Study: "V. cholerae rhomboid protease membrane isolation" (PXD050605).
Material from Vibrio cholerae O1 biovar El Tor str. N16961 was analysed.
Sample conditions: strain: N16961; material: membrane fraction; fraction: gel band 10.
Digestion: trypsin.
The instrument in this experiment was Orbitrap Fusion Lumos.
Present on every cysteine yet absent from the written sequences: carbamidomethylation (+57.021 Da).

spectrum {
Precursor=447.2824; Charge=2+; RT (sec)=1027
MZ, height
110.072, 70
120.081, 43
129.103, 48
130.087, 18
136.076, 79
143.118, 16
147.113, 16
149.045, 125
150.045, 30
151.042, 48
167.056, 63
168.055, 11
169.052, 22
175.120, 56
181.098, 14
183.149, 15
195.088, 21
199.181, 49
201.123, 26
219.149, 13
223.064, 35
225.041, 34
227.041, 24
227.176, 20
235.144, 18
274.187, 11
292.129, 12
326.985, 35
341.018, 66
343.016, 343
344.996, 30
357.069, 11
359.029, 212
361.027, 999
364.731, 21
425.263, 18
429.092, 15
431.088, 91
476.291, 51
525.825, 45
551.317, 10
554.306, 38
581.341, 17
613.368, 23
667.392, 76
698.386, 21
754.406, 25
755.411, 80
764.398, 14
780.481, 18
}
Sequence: LLIEHIR [90%]
Modifications: none | Molecular formula: C41H72N12O10 | Theoretical neutral mass: 892.5494 Da | Mass error: +0.9 ppm | Intensity explained: 11% | Bonds covered: 5 of 6 | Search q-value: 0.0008 | Taxon: Vibrio cholerae | Neutral mass: 892.550 Da | Order taken from the database: H5-I6
Peak assignments: {"y5": 667.392, "H immonium": 110.072, "y1": 175.120, "a2": 199.181, "y4": 554.306, "b2": 227.176, "y3": 425.263, "y6": 780.481}